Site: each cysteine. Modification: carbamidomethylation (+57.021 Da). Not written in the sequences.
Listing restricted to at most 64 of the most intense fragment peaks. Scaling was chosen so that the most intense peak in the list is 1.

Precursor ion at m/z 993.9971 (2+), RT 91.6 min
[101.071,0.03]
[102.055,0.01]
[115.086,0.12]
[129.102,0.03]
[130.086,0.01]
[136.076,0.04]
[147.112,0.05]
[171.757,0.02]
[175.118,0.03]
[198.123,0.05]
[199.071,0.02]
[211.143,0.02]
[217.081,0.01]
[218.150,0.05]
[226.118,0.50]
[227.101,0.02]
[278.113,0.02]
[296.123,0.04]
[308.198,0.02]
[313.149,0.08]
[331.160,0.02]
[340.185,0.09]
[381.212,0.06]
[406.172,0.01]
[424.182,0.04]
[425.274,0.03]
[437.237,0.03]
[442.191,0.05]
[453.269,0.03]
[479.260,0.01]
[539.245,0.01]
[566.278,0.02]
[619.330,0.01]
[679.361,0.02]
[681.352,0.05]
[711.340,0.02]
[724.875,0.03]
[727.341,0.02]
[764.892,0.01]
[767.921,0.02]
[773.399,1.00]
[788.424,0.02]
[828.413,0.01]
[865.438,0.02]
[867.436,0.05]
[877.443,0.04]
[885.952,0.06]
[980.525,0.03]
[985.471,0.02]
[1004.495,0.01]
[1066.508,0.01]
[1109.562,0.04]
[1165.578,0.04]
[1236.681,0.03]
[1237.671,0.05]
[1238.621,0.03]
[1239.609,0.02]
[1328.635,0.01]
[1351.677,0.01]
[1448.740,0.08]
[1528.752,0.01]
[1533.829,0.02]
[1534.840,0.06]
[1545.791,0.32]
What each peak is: 147.11 -> y1 +K, 218.15 -> y2 +A, 381.21 -> y3 +Y, 681.35 -> y6 +SNV, 867.44 -> y7 +W, 980.53 -> y8 +L, 1109.56 -> y9 +E, 1351.68 -> y11 +LE, 1448.74 -> y12 +P, 724.88 -> y12(2+), 1545.79 -> y13 +P, 773.40 -> y13(2+), 885.95 -> y15(2+) +PQ, 217.08 -> b2 +ES, 442.19 -> b4 +PQ, 539.25 -> b5 +P, 129.10 -> y1-H2O, 130.09 -> y1-NH3, 1528.75 -> y13-NH3, 764.89 -> y13-NH3(2+), 828.41 -> y14-H2O(2+), 877.44 -> y15-NH3(2+), 199.07 -> b2-H2O, 296.12 -> b3-H2O, 424.18 -> b4-H2O, 102.06 -> a1, 985.47 -> precursor-NH3(2+), 198.12 -> internal-PQ-CO, 211.14 -> internal-PL, 226.12 -> internal-PQ, 308.20 -> internal-PPL, 313.15 -> internal-SPQ, 340.19 -> internal-PLE, 437.24 -> internal-PPLE, 566.28 -> internal-PPLEE, 679.36 -> internal-PPLEEL, 101.07 -> imm. Q, 136.08 -> imm. Y
Ranking:
  ESPQPPLEELWSNVYAK	99%
PTMs: none; Formula: C91H135N21O29; Monoisotopic mass: 1985.9735 Da; Mass error: +3.1 ppm; Bonds covered: 11 of 16; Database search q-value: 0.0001; Organism: Marchantia polymorpha; Observed mass: 1985.980 Da

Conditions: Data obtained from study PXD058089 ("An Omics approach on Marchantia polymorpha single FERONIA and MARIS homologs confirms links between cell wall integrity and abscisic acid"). Sampled organism(s): Marchantia polymorpha. Digestion protease: trypsin. Measured on Q Exactive Plus (HCD).